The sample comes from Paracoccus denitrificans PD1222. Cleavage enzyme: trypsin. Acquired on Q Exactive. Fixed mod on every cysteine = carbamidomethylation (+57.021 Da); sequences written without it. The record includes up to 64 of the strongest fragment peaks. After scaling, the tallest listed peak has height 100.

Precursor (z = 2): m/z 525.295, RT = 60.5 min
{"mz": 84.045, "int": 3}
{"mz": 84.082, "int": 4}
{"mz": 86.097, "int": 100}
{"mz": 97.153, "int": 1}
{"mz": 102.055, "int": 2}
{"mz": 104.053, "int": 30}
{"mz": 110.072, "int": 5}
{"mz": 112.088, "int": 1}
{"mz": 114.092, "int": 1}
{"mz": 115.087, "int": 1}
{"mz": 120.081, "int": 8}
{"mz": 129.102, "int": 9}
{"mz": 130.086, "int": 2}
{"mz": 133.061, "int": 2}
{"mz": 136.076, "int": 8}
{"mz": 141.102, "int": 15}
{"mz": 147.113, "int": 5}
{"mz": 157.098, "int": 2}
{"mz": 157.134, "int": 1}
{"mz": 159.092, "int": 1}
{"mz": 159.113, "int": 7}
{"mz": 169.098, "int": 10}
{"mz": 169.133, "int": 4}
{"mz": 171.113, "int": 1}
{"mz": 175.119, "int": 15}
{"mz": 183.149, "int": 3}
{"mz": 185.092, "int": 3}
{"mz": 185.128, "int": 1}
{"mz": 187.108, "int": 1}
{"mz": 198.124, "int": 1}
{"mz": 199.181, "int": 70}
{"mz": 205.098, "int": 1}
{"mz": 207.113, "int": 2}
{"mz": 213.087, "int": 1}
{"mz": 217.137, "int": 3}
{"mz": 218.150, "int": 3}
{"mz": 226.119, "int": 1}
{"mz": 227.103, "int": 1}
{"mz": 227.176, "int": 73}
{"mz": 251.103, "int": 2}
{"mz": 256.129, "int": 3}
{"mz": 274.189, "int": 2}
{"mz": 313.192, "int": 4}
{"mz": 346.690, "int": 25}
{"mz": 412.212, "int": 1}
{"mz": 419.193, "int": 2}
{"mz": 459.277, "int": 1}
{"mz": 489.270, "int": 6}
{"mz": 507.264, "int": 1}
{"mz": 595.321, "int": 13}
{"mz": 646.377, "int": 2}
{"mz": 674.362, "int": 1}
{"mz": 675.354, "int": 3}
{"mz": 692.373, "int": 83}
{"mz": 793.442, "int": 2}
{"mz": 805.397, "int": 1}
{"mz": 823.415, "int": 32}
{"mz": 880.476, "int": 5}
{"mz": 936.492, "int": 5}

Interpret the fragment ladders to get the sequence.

At charge 2+, a precursor m/z of 525.295 gives a neutral mass of 1048.575 Da.

In the y series, reading runs from the C-terminus and begins at water plus a proton (19.018):
y1 175.119: +156.101 = R
y2 274.189: +99.070 = V
y? 595.321: +321.132 = a gap, left open
y? 692.373: +97.052 = P
y? 823.415: +131.042 = M
y? 936.492: +113.077 = L/I
Whole peptide (MH+) minus the last y ion: 113.09 = L/I

Putting the steps together: LLMP<321.132>VR. This is not a full sequence. Leu and Ile weigh the same, so both are written L.

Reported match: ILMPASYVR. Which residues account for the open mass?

- ASY: calculated 321.132, observed 321.132
Calculated mass 1048.574 Da; observed 1048.575 Da.

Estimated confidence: 99%
Peak identities: 175.119: y_1; 274.189: y_2; 595.321: y_5; 692.373: y_6; 346.690: y_6^2; 823.415: y_7; 412.212: y_7^2; 936.492: y_8; 227.176: b_2; 674.362: y_6-H2O; 675.354: y_6-NH3; 805.397: y_7-H2O; 199.181: a_2; 141.102: int(PA-CO); 169.098: int(PA); 251.103: int(SY); 256.129: int(PAS); 419.193: int(PASY); 86.097: imm. L/I; 104.053: imm. M; 112.088: imm. R-NH3; 136.076: imm. Y